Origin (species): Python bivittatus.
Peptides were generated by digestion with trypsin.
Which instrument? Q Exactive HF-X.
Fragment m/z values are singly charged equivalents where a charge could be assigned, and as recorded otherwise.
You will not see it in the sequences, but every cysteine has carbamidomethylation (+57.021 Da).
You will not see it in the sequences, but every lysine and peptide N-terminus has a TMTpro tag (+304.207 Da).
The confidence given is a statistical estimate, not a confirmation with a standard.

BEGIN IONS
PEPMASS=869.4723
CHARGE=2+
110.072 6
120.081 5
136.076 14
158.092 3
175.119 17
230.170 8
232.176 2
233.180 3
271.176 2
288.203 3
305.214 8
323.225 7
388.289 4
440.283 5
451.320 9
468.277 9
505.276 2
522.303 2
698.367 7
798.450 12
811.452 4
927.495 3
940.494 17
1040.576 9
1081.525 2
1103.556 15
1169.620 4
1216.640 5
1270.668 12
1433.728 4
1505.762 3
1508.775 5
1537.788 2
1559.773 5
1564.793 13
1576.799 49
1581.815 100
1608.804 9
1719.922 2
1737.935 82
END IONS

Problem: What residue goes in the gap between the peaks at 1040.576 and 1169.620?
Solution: Subtraction gives 129.044, which matches the residue mass of glutamate (E) (129.043).

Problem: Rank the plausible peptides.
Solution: YTELEYIYALR
ID confidence: 99%

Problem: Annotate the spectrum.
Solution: immonium Y = 136.076, y1-17 = 158.092, y1 = 175.119, y2-17 = 271.176, y2 = 288.203, whole tag = 305.214, a1 = 440.283, b1 = 468.277, y4-17 = 505.276, y4 = 522.303, b3 = 698.367, y6 = 798.450, b4 = 811.452, y7 = 927.495, b5 = 940.494, y8 = 1040.576, b6 = 1103.556, y9 = 1169.620, b7 = 1216.640, y10 = 1270.668, parent = 1737.935

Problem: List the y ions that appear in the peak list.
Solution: y1, y2, y4, y6, y7, y8, y9 and y10.

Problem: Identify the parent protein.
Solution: Exocyst complex component Sec8 (EXOC4, A0A9F3QSJ1), residues 390 to 400.

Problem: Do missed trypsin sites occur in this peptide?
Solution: No site was missed.